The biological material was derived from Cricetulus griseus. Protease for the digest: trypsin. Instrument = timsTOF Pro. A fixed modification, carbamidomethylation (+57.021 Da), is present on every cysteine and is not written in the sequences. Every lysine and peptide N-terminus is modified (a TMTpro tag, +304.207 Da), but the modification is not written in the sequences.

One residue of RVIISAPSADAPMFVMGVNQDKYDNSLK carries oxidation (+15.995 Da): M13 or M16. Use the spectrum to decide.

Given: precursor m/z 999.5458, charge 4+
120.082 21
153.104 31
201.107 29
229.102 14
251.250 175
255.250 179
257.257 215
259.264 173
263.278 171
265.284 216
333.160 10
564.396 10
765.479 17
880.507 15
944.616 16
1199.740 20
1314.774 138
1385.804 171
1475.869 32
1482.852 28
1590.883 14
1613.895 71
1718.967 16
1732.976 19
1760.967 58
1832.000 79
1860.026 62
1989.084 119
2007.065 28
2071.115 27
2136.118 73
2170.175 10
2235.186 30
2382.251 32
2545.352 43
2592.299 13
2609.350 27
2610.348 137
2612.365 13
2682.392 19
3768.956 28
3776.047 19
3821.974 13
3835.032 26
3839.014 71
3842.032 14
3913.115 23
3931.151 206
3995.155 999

Fits M16, not M13: b13 at 1613.895, b15 at 1860.026 and y13 at 2136.118. The answer is M16, corresponding to RVIISAPSADAPMFVM[Oxidation]GVNQDKYDNSLK.

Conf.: firm
Annotated peaks:
* 564.396 = y2
* 765.479 = y4
* 880.507 = y5
* 1475.869 = y7
* 1590.883 = y8
* 1718.967 = y9
* 1989.084 = y12
* 2136.118 = y13
* 2235.186 = y14
* 2382.251 = y15
* 2610.348 = y17
* 944.616 = b6
* 1199.740 = b9
* 1314.774 = b10
* 1385.804 = b11
* 1482.852 = b12
* 1613.895 = b13
* 1760.967 = b14
* 1860.026 = b15
* 2007.065 = b16
* 1732.976 = a14
* 3995.155 = prec
* 120.082 = Imm-F